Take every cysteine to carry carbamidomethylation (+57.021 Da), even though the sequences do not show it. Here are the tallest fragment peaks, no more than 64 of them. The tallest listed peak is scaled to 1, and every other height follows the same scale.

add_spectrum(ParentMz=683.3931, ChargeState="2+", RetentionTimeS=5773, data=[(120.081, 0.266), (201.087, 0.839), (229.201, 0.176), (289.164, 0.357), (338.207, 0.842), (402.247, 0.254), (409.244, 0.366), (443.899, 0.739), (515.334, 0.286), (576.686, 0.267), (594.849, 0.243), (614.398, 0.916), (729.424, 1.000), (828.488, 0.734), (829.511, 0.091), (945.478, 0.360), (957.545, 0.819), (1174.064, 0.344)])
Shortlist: {"(-17.03)-QLLAEVDVLLGGR": 0.99}
Modified residues: cyclisation to pyroglutamate on the N-terminus
Theoretical neutral mass: 1364.7664 Da
Precursor mass error: +3.9 ppm
Matched intensity: 72%
Backbone bonds with an ion: 8 of 12
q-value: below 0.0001
Protein match: ATP-dependent zinc metalloprotease FtsH (ftsH, A0A0B7GPU4)
Order taken from the database: Q1-L3, G11-R13
Fragment assignments:
- internal AE, 201.087
- y3, 289.164
- b3, 338.207
- y4, 402.247
- b4, 409.244
- y5, 515.334
- y6, 614.398
- y7, 729.424
- y8, 828.488
- y9, 957.545

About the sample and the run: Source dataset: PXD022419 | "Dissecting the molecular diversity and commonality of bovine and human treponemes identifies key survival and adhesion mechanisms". Recorded for this sample: material: cell pellet. Protein cleavage by trypsin. Acquisition was done on Q Exactive.